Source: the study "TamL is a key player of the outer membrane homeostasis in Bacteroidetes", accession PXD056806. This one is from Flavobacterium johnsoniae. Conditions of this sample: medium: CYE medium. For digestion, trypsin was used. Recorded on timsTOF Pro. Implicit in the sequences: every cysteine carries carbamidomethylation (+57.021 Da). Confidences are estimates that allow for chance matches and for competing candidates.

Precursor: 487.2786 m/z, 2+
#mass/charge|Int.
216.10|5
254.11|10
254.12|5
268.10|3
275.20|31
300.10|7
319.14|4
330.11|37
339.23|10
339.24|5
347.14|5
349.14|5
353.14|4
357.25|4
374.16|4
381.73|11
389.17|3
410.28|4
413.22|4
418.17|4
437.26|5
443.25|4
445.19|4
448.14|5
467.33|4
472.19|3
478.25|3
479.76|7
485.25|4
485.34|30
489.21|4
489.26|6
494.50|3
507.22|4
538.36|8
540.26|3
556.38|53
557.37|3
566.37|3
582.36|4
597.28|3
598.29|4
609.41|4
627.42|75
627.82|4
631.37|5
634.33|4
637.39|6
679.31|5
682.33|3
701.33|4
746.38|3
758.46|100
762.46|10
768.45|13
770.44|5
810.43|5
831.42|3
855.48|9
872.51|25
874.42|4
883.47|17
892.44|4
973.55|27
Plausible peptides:
1. TNMAAPIKK, probability 99%
Chemical formula: C42H76N12O12S; Calculated mass: 972.5426 Da; Error: +0.0 ppm; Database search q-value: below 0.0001; Protein match: DUF3347 domain-containing protein (Fjoh_3064, A5FFD9); Location: 113-121; Residues whose order the peaks leave open: P6-I7
Annotated peaks:
* 275.20 = y2
* 485.34 = y4
* 556.38 = y5
* 627.42 = y6
* 758.46 = y7
* 872.51 = y8
* 347.14 = b3
* 418.17 = b4
* 489.21 = b5
* 467.33 = y4-H2O
* 855.48 = y8-NH3
* 330.11 = b3-NH3
* 472.19 = b5-NH3
* 682.33 = b7-NH3
* 810.43 = b8-NH3
* 319.14 = a3
* 973.55 = precursor